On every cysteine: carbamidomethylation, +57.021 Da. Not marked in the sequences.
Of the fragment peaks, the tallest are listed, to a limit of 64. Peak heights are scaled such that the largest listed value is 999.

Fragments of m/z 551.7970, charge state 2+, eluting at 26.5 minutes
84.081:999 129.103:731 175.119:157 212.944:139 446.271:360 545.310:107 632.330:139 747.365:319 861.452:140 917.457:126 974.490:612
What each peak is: 175.12 = y1 +R, 446.27 = y4 +GLT, 632.33 = y6 +AD, 747.37 = y7 +D, 917.46 = y9 +GI, 974.49 = y10 +G, 84.08 = imm. K-NH3
Suggested sequence: KGGIDADGLTR - 99%
Elemental formula: C45H79N15O17; Calculated mass: 1101.5778 Da; Error: +1.5 ppm; Intensity explained: 71%; Bond coverage: 6 of 10; Source protein: Protein translocase subunit SecA (secA, A0AAJ5V9M0); Residues: 727-737; Neutral mass: 1101.579 Da; Order not shown by the fragments: G3-I4, A6-D7, G8-T10

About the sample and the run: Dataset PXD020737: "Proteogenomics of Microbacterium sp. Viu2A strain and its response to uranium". Sample from Microbacterium sp. Recorded for this sample: strain: Viu2A. The digesting enzyme was trypsin. Mass spectrometer used: Q Exactive HF.